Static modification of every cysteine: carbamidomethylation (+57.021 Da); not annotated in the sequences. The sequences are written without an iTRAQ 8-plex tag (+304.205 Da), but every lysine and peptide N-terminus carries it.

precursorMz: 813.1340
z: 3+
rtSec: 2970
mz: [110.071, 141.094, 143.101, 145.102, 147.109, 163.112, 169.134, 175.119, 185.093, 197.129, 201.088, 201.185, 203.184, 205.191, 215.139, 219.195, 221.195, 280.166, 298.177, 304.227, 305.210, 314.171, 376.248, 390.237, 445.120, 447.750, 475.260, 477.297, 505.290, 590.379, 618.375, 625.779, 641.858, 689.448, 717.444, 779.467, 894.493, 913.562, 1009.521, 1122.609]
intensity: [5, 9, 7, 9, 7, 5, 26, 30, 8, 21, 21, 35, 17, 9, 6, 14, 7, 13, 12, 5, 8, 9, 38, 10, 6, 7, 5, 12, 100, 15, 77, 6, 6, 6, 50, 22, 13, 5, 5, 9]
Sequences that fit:
1) AEIVPVTTTVLDDKGDR - 0.90
Modifications: only the fixed ones
Error: +4.8 ppm
Bonds covered: 10 of 16
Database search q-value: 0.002
Marked peaks:
169.134 internal VP-CO
175.119 y1
197.129 internal VP
280.166 internal PVT-H2O
298.177 internal PVT
305.210 cleaved tag
376.248 b1
390.237 y4(2+)
447.750 y5(2+)
477.297 a2
505.290 b2
590.379 a3
618.375 b3
689.448 a4
717.444 b4
779.467 y4
894.493 y5
913.562 b6
1009.521 y6
1122.609 y7

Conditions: Sample source (organism): Rattus rattus. Experimental condition: material: INS-1E insulinoma cells; strain: INS-1E. The proteins were cleaved with trypsin. Acquired on LTQ Orbitrap Velos with HCD.